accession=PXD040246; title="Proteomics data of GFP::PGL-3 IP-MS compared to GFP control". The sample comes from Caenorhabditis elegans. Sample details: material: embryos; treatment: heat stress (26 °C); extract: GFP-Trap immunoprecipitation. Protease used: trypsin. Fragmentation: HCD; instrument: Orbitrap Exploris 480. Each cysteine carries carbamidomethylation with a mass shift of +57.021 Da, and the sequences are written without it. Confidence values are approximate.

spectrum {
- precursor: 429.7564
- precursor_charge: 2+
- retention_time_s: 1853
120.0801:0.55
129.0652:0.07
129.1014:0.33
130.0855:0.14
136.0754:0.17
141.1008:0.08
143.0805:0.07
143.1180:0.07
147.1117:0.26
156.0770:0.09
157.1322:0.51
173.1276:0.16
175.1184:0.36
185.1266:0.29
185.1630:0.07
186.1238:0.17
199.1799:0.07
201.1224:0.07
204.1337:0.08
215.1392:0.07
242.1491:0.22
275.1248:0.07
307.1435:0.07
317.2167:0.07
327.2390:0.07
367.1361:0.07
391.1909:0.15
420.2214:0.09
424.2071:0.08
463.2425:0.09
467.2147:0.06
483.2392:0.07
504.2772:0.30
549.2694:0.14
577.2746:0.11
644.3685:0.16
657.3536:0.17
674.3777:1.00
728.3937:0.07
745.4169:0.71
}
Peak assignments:
674.38  y6
745.42  y7
157.13  a2
175.12  y1
504.28  y4
185.13  b2
242.15  b3
657.35  y6-NH3
391.19  y3
728.39  y7-NH3
129.07  int AG
215.14  int LT
What it could be:
1. IAGLLTDR 99%
Monoisotopic mass: 857.4971 Da
Backbone bonds with an ion: 6 of 7
From protein: DMAP1-binding domain-containing protein (dip-2, A0A061AD00)
Position in protein: 1122-1129
Observed mass: 857.498 Da
Residues the ladder does not order: T6-D7